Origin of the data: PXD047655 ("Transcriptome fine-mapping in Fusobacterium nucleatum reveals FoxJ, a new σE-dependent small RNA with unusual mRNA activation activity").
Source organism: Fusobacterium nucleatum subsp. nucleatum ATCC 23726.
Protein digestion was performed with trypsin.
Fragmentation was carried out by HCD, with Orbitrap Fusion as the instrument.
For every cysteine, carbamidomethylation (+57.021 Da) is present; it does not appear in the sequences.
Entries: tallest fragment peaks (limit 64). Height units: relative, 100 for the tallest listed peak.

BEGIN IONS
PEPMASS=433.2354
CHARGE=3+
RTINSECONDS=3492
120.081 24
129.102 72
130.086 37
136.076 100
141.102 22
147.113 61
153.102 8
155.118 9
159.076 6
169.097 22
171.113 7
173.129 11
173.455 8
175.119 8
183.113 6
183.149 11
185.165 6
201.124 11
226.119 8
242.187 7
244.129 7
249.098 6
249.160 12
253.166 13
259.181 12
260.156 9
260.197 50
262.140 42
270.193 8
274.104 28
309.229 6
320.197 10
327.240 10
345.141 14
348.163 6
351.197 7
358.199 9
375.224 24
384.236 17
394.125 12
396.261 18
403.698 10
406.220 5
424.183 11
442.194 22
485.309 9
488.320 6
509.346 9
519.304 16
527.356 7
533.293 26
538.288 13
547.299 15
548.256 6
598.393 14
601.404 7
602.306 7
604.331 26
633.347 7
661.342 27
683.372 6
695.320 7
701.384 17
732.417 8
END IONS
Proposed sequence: IRNYNVYLDK - 0.99
Monoisotopic mass: 1296.6826 Da; Precursor error: +1.3 ppm; Backbone bonds with an ion: 8 of 9; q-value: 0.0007; Species: Fusobacterium nucleatum; Order not fixed by the main ion series: I1-R2
Labelled peaks: 129.102 is y1-H2O; 130.086 is y1-NH3; 136.076 is immonium Y; 147.113 is y1; 244.129 is y2-H2O; 253.166 is b2-NH3; 262.140 is y2; 270.193 is b2; 358.199 is y3-NH3; 375.224 is y3; 384.236 is b3; 519.304 is a4; 538.288 is y4; 547.299 is b4; 548.256 is RNYN internal; 633.347 is a5; 661.342 is b5